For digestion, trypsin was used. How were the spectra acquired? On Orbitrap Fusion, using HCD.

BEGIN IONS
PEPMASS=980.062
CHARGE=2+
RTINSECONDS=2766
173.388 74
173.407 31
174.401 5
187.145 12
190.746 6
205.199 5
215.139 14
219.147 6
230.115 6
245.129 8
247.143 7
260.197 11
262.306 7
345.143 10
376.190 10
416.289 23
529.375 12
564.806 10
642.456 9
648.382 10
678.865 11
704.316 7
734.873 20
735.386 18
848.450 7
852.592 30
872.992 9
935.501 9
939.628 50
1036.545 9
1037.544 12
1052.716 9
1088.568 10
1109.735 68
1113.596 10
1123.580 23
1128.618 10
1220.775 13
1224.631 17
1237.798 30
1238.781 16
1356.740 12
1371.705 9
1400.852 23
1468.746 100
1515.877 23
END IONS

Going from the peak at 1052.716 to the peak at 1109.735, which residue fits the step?
Gap 57.019: glycine (G), residue mass 57.021.

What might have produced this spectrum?
- TITQDYQGLSPLLIGVLK (99%)

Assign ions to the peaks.
187.15 is a2, 215.14 is b2, 230.12 is internal TQ, 260.20 is y2, 345.14 is internal TQD, 416.29 is y4, 529.38 is y5, 642.46 is y6, 704.32 is b6-H2O, 852.59 is y8, 872.99 is y16++, 939.63 is y9, 1052.72 is y10, 1109.74 is y11, 1220.78 is y12-NH3, 1237.80 is y12, 1400.85 is y13, 1515.88 is y14

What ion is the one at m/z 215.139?
Peak m/z 215.139 -> b2: the first 2 residues (TI), charge 1+.